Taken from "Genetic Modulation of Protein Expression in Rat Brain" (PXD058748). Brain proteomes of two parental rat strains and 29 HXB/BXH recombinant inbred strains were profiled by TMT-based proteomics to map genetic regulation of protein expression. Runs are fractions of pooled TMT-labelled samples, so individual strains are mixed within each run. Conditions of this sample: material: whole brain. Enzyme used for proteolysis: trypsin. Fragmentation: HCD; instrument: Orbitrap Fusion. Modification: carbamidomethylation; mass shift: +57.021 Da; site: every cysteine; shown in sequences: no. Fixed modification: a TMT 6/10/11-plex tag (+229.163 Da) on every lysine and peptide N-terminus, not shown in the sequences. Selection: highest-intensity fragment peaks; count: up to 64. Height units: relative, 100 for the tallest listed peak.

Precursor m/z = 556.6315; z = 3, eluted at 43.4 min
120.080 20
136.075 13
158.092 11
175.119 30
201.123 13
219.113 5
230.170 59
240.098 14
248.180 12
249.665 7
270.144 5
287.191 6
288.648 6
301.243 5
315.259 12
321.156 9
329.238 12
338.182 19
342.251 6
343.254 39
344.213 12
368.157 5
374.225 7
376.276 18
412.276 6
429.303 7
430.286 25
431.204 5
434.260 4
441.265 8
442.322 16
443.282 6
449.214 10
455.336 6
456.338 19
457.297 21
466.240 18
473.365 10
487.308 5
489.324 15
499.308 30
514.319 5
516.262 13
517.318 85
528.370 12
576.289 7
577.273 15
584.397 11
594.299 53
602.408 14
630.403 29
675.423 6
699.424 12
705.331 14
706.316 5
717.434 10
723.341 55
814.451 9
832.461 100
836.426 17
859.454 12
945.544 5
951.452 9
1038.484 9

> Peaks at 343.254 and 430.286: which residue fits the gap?
The gap is 87.032, which matches serine (S), residue mass 87.032.

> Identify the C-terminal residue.
It is arginine (R).

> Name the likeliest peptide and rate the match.
LSSLSDLEQQYR
ID confidence: 99%

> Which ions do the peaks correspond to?
mz,ion
136.075,immonium Y
158.092,y1-NH3
175.119,y1
201.123,internal SL
230.170,tag ion
315.259,a1
321.156,y2-NH3
338.182,y2
343.254,b1
412.276,b2-H2O
430.286,b2
449.214,y3-NH3
466.240,y3
489.324,a3
499.308,b3-H2O
517.318,b3
576.289,y9 2+
577.273,y4-NH3
594.299,y4
602.408,a4
630.403,b4
699.424,b5-H2O
705.331,y5-H2O
706.316,y5-NH3
717.434,b5
723.341,y5
814.451,b6-H2O
832.461,b6
836.426,y6
945.544,b7
951.452,y7
1038.484,y8

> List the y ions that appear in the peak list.
y1, y2, y3, y4, y5, y6, y7, y8 and y9.